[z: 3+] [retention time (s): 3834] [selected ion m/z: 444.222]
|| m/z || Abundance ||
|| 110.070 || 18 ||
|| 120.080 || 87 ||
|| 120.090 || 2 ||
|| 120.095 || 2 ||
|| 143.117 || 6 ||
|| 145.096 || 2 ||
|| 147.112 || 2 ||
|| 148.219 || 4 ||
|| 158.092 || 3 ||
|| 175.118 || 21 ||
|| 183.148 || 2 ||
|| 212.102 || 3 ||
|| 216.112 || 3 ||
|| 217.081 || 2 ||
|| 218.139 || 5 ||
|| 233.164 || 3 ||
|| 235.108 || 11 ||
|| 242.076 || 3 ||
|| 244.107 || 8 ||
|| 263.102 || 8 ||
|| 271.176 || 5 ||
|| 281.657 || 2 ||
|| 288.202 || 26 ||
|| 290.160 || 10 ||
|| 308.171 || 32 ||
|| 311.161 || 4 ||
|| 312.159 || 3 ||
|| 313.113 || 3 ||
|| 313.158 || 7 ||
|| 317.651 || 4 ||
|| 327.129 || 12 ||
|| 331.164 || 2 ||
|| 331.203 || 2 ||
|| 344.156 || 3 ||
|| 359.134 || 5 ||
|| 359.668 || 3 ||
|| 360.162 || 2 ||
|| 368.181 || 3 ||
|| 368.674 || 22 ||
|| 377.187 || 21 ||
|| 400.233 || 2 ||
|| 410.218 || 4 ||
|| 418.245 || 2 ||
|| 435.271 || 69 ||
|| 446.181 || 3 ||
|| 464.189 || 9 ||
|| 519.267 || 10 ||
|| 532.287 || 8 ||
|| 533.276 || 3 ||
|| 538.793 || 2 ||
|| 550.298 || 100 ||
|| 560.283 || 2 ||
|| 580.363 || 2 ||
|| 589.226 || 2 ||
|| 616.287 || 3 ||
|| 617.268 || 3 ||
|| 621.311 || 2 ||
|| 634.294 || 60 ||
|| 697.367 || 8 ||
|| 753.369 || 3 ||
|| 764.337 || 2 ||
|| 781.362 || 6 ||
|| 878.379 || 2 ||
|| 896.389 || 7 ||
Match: GLHPNDFDFLR (confidence 99%)
Mods: none; Theoretical neutral mass: 1329.6466 Da; Matched intensity: 81%; Backbone bonds with an ion: 7 of 10; Order not fixed by the main ion series: G1-H3, P4-N5
Annotation: y1 = 175.118; y2 = 288.202; y3 = 435.271; y3^2 = 218.139; y4 = 550.298; y5 = 697.367; b3 = 308.171; b5 = 519.267; b6 = 634.294; b6^2 = 317.651; b7 = 781.362; b8 = 896.389; y1-NH3 = 158.092; y2-NH3 = 271.176; y3-NH3 = 418.245; y4-H2O = 532.287; y4-NH3 = 533.276; b3-H2O = 290.160; b6-H2O = 616.287; b6-NH3 = 617.268; b7-NH3 = 764.337; b8-H2O = 878.379; a2 = 143.117; a7 = 753.369; int PN = 212.102; int DF-CO = 235.108; int DF = 263.102; int PND = 327.129; int HPND = 464.189; int PNDFD = 589.226; immonium H = 110.070; immonium F = 120.080

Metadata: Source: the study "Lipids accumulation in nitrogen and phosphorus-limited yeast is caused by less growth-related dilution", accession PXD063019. Organisms in this study: Yarrowia lipolytica and Rhodotorula toruloides. Proteins were cut into peptides with trypsin. Method used for fragmentation: HCD.